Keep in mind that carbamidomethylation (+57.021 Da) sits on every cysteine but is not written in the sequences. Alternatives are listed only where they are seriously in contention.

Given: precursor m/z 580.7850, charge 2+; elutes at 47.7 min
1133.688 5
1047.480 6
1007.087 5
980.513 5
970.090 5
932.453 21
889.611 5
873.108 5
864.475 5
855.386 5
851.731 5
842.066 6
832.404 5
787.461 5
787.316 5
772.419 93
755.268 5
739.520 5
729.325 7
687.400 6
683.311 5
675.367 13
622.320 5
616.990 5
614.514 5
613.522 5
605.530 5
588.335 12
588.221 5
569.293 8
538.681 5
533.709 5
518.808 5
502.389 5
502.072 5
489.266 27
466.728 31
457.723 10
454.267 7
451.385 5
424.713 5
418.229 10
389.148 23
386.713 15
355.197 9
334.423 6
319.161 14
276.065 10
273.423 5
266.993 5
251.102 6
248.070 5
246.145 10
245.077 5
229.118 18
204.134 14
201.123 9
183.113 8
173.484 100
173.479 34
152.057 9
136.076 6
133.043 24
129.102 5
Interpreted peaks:
| m/z | ion |
|---|---|
| 204.134 | y2 |
| 319.161 | y3 |
| 418.229 | y4 |
| 489.266 | y5 |
| 588.335 | y6 |
| 675.367 | y7 |
| 772.419 | y8 |
| 386.713 | y8^2 |
| 932.453 | y9 |
| 466.728 | y9^2 |
| 1047.480 | y10 |
| 229.118 | b2 |
| 389.148 | b3 |
| 129.102 | y1-18 |
| 457.723 | y9-18^2 |
| 201.123 | a2 |
| 248.070 | int DC-28 |
| 276.065 | int DC |
| 355.197 | int PSVA |
| 454.267 | int PSVAV |
| 569.293 | int PSVAVD |
| 133.043 | immonium C(cam) |
Best match: LDCPSVAVDGK
Match probability: 99%
Modified residues: only the fixed ones
Molecular formula: C48H81N13O18S
Error: +1.0 ppm
Intensity explained: 53%
Bonds covered: 9 of 10
Protein: Tr-type G domain-containing protein (CHLRE_06g284750v5, A0A2K3DPW5)
Organism: Chlamydomonas reinhardtii
Neutral mass: 1159.555 Da

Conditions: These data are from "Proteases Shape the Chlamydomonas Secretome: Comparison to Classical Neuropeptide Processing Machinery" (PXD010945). The biological source of the sample is Chlamydomonas reinhardtii. Recorded for this sample: material: soluble secretome of mating gametes; extract: SDS-PAGE gel slice, tryptic digest. Proteolytic enzyme: trypsin. Tandem mass spectra were obtained on Orbitrap Fusion by means of HCD fragmentation.